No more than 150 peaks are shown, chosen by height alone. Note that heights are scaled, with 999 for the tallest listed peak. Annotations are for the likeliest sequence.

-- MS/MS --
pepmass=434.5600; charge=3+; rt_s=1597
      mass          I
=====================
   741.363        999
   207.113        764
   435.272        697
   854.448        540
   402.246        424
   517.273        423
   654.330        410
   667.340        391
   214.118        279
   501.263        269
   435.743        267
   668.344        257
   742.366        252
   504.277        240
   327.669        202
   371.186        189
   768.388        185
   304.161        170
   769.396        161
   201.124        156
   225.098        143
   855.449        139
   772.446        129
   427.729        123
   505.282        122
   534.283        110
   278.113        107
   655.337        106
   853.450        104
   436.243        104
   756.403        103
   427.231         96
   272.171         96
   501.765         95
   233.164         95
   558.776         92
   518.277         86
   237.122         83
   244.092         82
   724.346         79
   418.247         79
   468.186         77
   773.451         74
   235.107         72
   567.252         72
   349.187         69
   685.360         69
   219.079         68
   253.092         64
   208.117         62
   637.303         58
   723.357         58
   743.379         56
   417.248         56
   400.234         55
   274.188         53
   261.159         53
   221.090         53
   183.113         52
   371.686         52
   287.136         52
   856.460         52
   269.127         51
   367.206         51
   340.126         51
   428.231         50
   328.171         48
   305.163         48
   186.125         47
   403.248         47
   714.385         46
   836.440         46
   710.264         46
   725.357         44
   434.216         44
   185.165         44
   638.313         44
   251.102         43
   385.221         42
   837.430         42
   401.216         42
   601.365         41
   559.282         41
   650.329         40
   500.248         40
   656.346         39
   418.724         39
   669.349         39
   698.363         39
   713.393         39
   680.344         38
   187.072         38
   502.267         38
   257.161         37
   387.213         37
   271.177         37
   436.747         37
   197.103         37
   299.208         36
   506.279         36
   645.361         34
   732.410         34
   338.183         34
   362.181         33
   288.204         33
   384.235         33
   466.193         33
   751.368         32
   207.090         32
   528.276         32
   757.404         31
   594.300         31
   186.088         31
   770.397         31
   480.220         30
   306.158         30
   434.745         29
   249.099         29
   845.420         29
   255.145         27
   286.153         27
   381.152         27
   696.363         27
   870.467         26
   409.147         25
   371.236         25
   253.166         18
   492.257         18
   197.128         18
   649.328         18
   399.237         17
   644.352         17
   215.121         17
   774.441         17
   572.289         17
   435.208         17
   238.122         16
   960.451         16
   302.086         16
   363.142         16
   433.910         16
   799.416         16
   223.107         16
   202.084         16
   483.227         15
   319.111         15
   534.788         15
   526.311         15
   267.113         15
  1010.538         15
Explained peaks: int LS-H2O (183.113) | int SH-CO (197.103) | int LS (201.124) | a2 (207.113) | a2 13C (208.117) | int GGV (214.118) | int GGV 13C (215.121) | int YG (221.090) | int SH (225.098) | b2 (235.107) | int DQ (244.092) | int HD (253.092) | y2-NH3 (257.161) | y2 (274.188) | int YGG (278.113) | y5(2+) (327.669) | y5(2+) 13C (328.171) | int LSH (338.183) | int SHD (340.126) | y6-H2O(2+) (362.181) | y6(2+) (371.186) | y6(2+) 13C (371.686) | int HDQ (381.152) | y3-H2O (384.235) | y3-NH3 (385.221) | y3 (402.246) | y3 13C (403.248) | y7-H2O(2+) (418.724) | y7(2+) (427.729) | y7(2+) 13C (428.231) | int SHDQ (468.186) | int HDQV (480.220) | y4-NH3 (500.248) | y4 (517.273) | y4 13C (518.277) | y10(2+) (534.283) | y10(2+) 13C (534.788) | y5-NH3 (637.303) | y5 (654.330) | y5 13C (655.337) | y5 13C2 (656.346) | y6-H2O (723.357) | y6 (741.363) | y6 13C (742.366) | y7-H2O (836.440) | y7 (854.448) | y7 13C (855.449) | y9 (1010.538)
First choice: AYGGVLSHDQVR (0.99)
PTMs: none | Chemical formula: C56H88N18O18 | Calculated monoisotopic mass: 1300.6524 Da | Bond coverage: 8 of 11 | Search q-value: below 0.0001 | Measured neutral mass: 1300.658 Da

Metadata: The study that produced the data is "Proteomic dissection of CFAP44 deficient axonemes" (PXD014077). Sample from Leishmania mexicana MHOM/GT/2001/U1103. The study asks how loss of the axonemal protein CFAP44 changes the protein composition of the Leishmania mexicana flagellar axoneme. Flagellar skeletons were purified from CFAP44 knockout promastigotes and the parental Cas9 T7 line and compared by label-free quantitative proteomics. Experimental condition: strain: MHOM/GT/2001/U1103 Cas9 T7; material: flagellar skeletons (axonemes) of promastigotes; genotype: parental (Cas9 T7); extract: detergent- and salt-insoluble flagellar skeleton fraction. Enzyme: trypsin. Peptides were fragmented with HCD and the spectra were recorded on Q Exactive.